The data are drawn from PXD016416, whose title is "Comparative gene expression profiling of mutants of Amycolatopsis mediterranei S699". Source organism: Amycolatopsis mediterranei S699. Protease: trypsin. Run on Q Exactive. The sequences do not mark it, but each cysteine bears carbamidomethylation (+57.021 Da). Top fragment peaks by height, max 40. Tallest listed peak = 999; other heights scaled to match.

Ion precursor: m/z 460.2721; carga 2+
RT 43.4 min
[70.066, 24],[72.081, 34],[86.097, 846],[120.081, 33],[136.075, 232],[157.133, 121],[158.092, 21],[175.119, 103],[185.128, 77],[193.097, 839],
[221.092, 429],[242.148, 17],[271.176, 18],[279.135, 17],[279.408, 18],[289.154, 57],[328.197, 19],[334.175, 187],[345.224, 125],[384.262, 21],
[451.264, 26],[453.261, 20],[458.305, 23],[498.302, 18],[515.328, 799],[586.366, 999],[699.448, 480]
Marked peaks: 175.119 -> y_1 | 345.224 -> y_3 | 458.305 -> y_4 | 515.328 -> y_5 | 586.366 -> y_6 | 699.448 -> y_7 | 221.092 -> b_2 | 334.175 -> b_3 | 158.092 -> y_1-17 | 271.176 -> y_2-17 | 328.197 -> y_3-17 | 498.302 -> y_5-17 | 193.097 -> a_2 | 451.264 -> prec-18^2+ | 157.133 -> internal LA-28 | 185.128 -> internal LA | 242.148 -> internal LAG | 86.097 -> Imm-L/I | 136.075 -> Imm-Y
Rank 1: GYLAGLGLR, probability 0.99
Theoretical neutral mass: 918.5287 Da
Explained intensity: 96%
Protein's organism: Amycolatopsis mediterranei
Stretches of unproven order: G1-Y2, G7-L8